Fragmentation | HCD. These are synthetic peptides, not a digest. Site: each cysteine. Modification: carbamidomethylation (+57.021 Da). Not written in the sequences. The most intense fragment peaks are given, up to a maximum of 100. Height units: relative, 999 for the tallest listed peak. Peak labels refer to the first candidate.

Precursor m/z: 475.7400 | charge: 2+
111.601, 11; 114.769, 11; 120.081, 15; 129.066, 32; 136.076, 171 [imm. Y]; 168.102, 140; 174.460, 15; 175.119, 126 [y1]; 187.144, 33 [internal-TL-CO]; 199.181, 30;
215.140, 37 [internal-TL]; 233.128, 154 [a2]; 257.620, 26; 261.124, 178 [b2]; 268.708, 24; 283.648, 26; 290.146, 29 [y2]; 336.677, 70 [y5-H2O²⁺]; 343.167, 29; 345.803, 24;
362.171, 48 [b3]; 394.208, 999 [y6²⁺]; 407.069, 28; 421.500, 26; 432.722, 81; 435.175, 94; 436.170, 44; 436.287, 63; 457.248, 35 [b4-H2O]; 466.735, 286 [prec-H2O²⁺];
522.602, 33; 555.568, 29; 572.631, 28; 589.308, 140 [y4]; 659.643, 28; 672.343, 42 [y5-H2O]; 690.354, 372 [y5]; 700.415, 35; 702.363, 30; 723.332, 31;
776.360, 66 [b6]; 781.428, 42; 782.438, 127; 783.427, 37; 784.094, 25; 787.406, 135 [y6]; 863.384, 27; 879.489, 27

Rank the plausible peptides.
YPTLWDR
ID confidence: fairly high
Alternative assignments: -

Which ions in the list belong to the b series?
b2, b3 and b6.